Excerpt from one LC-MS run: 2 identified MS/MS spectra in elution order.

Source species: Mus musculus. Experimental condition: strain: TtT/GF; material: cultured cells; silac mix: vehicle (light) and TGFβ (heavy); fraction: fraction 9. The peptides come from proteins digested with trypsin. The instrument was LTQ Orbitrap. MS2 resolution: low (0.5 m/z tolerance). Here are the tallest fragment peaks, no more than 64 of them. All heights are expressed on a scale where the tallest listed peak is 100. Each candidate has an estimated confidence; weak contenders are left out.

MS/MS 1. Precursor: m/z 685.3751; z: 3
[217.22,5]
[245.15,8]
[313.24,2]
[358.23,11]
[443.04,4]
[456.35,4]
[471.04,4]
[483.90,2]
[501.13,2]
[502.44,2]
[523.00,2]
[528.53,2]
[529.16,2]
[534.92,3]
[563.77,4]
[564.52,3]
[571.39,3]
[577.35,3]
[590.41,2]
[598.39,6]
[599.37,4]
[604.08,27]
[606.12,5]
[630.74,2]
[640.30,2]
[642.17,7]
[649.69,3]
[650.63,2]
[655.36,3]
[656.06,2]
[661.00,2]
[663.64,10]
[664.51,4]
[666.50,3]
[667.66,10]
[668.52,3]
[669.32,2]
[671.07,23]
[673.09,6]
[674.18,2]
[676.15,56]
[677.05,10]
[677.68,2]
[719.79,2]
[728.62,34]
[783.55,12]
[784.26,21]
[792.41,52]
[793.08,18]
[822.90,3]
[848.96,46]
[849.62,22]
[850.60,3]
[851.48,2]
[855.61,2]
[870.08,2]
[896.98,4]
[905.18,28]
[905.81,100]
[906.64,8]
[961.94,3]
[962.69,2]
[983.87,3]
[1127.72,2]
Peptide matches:
1. MILIQDGSQNTNVDK(+6)PLR(+6) | 99%
Modified residues: a heavy SILAC label on K15 and a heavy SILAC label on R18 | Precursor error: +0.3 ppm | Measured neutral mass: 2053.103 Da
Fragment matches:
mz,ion
217.22,a2
245.15,b2
358.23,b3
534.92,y9(2+)
604.08,y16(3+)
640.30,y5
671.07,y12(2+)
728.62,y13(2+)
783.55,y14-H2O(2+)
792.41,y14(2+)
848.96,y15(2+)
905.81,y16(2+)

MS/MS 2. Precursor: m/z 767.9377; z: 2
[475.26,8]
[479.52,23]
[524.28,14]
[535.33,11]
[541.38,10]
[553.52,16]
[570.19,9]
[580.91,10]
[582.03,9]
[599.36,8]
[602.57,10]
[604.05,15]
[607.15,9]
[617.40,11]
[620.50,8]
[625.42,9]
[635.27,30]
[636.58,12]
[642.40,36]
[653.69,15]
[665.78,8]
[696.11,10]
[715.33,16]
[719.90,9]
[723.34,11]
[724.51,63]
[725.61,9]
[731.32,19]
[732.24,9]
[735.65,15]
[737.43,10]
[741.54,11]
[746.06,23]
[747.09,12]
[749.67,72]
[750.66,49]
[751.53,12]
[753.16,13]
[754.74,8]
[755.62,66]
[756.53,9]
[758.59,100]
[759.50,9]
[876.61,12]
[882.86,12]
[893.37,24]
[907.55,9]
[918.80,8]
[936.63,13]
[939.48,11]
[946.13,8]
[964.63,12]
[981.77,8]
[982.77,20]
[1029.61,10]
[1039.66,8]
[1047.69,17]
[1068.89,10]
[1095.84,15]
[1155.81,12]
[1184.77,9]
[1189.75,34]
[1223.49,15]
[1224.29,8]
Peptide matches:
1. DPVQLNLLYVQAR(+6) | 99%
Modified residues: a heavy SILAC label on R13 | Precursor error: -0.1 ppm | Measured neutral mass: 1533.861 Da
Fragment matches:
mz,ion
479.52,y4
535.33,b5-H2O
553.52,b5
642.40,y5
755.62,y6
756.53,y6 13C
758.59,p-H2O(2+)
876.61,b8-NH3
982.77,y8
1039.66,b9-NH3
1095.84,y9
1155.81,b10